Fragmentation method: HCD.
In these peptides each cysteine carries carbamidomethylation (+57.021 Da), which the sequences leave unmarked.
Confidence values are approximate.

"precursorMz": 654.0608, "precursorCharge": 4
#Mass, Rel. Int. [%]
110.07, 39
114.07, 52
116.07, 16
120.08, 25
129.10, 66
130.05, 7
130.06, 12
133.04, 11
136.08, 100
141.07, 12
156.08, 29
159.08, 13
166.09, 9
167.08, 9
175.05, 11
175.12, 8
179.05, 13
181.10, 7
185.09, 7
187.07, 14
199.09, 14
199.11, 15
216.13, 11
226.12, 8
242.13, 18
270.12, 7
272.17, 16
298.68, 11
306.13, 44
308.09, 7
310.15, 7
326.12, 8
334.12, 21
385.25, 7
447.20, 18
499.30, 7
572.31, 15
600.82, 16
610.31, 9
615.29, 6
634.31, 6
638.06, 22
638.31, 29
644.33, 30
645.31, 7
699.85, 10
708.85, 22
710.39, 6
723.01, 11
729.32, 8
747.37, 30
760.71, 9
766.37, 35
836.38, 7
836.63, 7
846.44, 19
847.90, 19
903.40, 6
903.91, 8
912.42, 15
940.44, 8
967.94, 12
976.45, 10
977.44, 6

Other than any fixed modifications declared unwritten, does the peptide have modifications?
Yes. On the peptide: oxidation on M1.

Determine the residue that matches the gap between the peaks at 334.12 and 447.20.
Spacing 113.08 -> leucine or isoleucine (L/I), residue mass 113.08.

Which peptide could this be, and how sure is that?
M[+15.9949]WISKQEYDESGPSIVHRKCF - 99%

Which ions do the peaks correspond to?
imm(Y) (136.08) | a2 (306.13) | imm(H) (110.07) | y13^2 (766.37) | y11^2 (644.33) | y5 (747.37) | precursor-CH4SO^4 13C (638.31) | imm(F) (120.08) | precursor-CH4SO^4 (638.06) | y12^2 (708.85) | b2 (334.12) | y6 (846.44) | y14^2 (847.90) | b3 (447.20) | y10^2 (600.82) | y9^2 (572.31) | y15^2 (912.42) | y16-NH3^2 (967.94) | imm(C(cam)) (133.04) | y18^3 (723.01) | internal-SK (216.13) | y12-H2O^2 (699.85) | y16^2 (976.45) | y4 (610.31) | y1 (166.09) | y19^3 (760.71) | y15-NH3^2 (903.91) | y2 (326.12) | b5-NH3 (645.31) | b2-CH4SO (270.12) | y15-H2O^2 (903.40)

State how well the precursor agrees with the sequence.
The theoretical value, m/z 654.0611, yields a relative error of -0.4 ppm.

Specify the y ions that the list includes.
y1, y2, y4, y5, y6, y9, y10, y11, y12, y13, y14, y15, y16, y18 and y19.